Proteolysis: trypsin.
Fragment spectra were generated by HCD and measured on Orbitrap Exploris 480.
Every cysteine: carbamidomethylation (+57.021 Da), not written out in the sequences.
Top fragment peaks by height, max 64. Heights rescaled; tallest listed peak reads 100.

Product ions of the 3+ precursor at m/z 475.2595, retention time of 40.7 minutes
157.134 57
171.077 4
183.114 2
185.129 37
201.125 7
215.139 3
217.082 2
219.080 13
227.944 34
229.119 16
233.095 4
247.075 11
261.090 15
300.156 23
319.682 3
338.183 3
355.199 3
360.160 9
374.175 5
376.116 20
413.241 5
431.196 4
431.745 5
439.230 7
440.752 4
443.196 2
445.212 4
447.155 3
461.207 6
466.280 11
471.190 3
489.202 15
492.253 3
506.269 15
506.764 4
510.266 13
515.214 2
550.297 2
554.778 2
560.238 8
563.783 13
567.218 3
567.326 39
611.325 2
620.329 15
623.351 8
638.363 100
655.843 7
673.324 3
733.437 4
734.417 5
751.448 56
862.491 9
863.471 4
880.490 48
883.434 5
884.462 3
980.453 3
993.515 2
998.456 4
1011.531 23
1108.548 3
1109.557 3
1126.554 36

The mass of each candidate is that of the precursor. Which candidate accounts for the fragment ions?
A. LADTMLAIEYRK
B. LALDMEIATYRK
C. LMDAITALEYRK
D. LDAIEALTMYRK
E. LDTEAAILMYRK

B, peptide LALDMEIATYRK. Count the b and y ions that match: 5 for A, 16 for B, 6 for C, 7 for D and 3 for E.

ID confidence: 99%
Explained peaks: y3 466.280, y4 567.326, y5 638.363, y5++ 319.682, y6 751.448, y7 880.490, y7++ 440.752, y8 1011.531, y8++ 506.269, y9 1126.554, y9++ 563.783, y10++ 620.329, y11++ 655.843, b2 185.129, b4 413.241, b6 673.324, y4-NH3 550.297, y6-H2O 733.437, y6-NH3 734.417, y7-NH3 863.471, y7-H2O++ 431.745, y8-H2O 993.515, y9-H2O 1108.548, y9-H2O++ 554.778, y10-H2O++ 611.325, a2 157.134, internal-LD-CO 201.125, internal-DM-CO 219.080, internal-LD 229.119, internal-ME-CO 233.095, internal-DM 247.075, internal-ME 261.090, internal-ALD 300.156, internal-LDM 360.160, internal-MEI 374.175, internal-DME 376.116, internal-ALDM 431.196, internal-MEIA 445.212, internal-LDME 489.202, y9-H2O isotope 1109.557